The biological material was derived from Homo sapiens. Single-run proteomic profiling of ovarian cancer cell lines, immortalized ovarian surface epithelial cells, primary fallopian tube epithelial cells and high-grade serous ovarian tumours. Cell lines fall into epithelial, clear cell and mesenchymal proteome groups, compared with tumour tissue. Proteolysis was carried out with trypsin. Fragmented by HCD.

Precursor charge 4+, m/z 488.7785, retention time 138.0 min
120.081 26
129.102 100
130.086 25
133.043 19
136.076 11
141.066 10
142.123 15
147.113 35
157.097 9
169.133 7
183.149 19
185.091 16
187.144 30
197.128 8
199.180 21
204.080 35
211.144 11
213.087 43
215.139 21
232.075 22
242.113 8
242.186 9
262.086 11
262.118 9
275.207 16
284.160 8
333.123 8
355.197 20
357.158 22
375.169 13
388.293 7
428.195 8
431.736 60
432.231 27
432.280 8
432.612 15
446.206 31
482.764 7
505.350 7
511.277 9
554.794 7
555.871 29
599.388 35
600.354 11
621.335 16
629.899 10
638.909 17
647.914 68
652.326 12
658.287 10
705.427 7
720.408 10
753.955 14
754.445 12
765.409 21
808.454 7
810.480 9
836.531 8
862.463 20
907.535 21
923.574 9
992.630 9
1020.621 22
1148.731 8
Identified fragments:
mz,ion
147.113,y1 +K
275.207,y2 +K
388.293,y3 +L
505.350,y9++
555.871,y10++ +T
599.388,y11++ +S
647.914,y12++ +P
432.280,y12+++
705.427,y13++ +D
753.955,y14++ +P
215.139,b2 +LT
375.169,b3 +C(+57.02)
446.206,b4 +A
658.287,b6 +PD
129.102,y1-H2O
130.086,y1-NH3
638.909,y12-H2O++
197.128,b2-H2O
357.158,b3-H2O
428.195,b4-H2O
187.144,a2
333.123,int. TC(+57.02)A
133.043,imm(C(cam))
Possible identities: {"LTC(+57.02)APDPSTVRPVAVLKK": "99%"}
Mods: carbamidomethylation on C3
Chemical formula: C86H150N24O25S
Bond coverage: 11 of 17
Order taken from the database: L1-T2, V10-V15